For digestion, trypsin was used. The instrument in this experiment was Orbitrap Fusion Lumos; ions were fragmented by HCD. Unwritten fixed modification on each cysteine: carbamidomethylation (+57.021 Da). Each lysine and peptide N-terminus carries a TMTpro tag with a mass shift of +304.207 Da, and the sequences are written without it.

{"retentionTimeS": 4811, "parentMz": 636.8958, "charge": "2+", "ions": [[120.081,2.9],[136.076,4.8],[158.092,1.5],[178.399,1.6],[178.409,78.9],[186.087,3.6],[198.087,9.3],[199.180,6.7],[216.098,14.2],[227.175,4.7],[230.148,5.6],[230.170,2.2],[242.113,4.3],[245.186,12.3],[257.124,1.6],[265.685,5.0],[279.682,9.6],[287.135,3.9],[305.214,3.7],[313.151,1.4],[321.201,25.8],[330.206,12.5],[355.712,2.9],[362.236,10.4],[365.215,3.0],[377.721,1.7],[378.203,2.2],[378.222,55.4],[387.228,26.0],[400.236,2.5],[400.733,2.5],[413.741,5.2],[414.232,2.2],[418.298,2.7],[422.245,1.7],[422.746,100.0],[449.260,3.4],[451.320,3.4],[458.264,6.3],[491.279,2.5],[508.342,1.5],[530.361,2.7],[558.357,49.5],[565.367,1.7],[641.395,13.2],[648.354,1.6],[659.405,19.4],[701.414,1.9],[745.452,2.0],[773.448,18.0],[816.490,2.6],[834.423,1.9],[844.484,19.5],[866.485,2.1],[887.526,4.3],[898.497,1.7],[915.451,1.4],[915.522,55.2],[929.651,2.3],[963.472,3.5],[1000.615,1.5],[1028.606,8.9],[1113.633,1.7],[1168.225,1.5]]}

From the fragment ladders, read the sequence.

The neutral mass calculated from the precursor m/z 636.8958 and charge 2+ is 1271.777 Da.

b fragments, read from the N-terminus, starting with one proton (1.007):
b1 362.236: +361.229 = G with the terminal +304.21
b3 558.357: +196.121 = maybe P + V; order not shown
b4 659.405: +101.048 = T
b5 773.448: +114.043 = N
b6 844.484: +71.036 = A
b7 915.522: +71.038 = A
b8 1028.606: +113.084 = L/I
Delta (MH+ - H2O - last b): 226.17 = possibly L/I + L/I

These singly charged ions give only part of the sequence: G<gap 196.121>TNAAL<gap 226.17>. I and L are not distinguished.

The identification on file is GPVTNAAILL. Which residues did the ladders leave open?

196.121: PV, 196.121 by calculation
226.17: LL, 226.168 by calculation
Peptide mass: 1271.777 Da (calculated).

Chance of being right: 0.99
Marked peaks: 245.19 y2, 362.24 b1, 558.36 b3, 659.41 b4, 773.45 b5, 844.48 b6, 915.52 b7, 1028.61 b8, 227.18 y2-18, 641.40 b4-18, 898.50 b7-17, 530.36 a3, 745.45 a5, 816.49 a6, 887.53 a7, 1000.62 a8, 257.12 int(NAA), 287.14 int(TNA), 305.21 whole tag